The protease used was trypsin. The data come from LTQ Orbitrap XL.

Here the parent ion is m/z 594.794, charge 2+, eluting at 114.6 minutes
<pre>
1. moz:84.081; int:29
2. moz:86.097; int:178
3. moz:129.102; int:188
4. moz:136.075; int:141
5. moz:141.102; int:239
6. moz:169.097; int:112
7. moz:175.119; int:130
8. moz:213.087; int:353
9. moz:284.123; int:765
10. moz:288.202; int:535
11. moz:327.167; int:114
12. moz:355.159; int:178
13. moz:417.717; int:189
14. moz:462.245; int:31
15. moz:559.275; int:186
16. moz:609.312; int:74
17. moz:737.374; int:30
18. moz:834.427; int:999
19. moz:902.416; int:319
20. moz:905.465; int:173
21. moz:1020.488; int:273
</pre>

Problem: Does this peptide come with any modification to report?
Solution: None to report.

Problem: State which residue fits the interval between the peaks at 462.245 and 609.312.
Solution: A residue mass of 147.068, that of phenylalanine (F), matches the observed gap of 147.067.

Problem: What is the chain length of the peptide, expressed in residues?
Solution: 11 residues.

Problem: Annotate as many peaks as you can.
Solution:
y1 +R	175.119
y4 +GMV	462.245
y5 +F	609.312
y6 +Q	737.374
y7 +P	834.427
y7++	417.717
y8 +A	905.465
y9 +D	1020.488
y10++ +P	559.275
b2 +AP	169.097
b3 +D	284.123
b4 +A	355.159
a2	141.102
a4	327.167
internal-PD	213.087

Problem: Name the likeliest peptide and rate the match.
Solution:
- APDAPQFGMVR (99%)